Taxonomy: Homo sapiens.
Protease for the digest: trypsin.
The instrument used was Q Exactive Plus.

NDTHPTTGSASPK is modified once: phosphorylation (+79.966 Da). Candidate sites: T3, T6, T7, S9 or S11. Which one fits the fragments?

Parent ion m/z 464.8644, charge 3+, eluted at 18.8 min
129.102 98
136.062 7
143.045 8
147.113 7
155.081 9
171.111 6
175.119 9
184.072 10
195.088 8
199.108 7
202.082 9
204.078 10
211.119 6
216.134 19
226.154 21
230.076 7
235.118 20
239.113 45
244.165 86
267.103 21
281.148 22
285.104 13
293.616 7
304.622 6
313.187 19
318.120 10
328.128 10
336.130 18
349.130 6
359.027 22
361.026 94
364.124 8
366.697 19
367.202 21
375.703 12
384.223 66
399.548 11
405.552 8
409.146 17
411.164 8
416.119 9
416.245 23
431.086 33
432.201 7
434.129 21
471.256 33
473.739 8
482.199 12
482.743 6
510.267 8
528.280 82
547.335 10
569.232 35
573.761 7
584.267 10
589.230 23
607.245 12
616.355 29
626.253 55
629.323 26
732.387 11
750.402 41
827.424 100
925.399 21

For y3 at 411.164 and y4 at 482.199, S11 gives a match and placement on S9 gives none. The evidence from y4 at 482.199, y5 at 569.232 and y6 at 626.253 fits S11 and not T7. A modification at S11 accounts for y4 at 482.199, y5 at 569.232 and y6 at 626.253, whereas one at T6 does not. S11 is the modified position, so the peptide reads NDTHPTTGSAS[Phospho]PK.

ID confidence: almost certain, 99%
What each peak is: 147.113 = y1, 244.165 = y2, 411.164 = y3, 482.199 = y4, 569.232 = y5, 626.253 = y6, 925.399 = y9, 230.076 = b2, 129.102 = y1-H2O, 226.154 = y2-H2O, 313.187 = y3-H3PO4, 384.223 = y4-H3PO4, 471.256 = y5-H3PO4, 528.280 = y6-H3PO4, 304.622 = y6-H2O^2+, 629.323 = y7-H3PO4, 827.424 = y9-H3PO4, 482.743 = y10-H3PO4^2+, 202.082 = a2, 432.201 = p-H3PO4^3+, 171.111 = internal-PT-CO, 199.108 = internal-PT, 211.119 = internal-TH-CO, 235.118 = internal-HP, 239.113 = internal-TH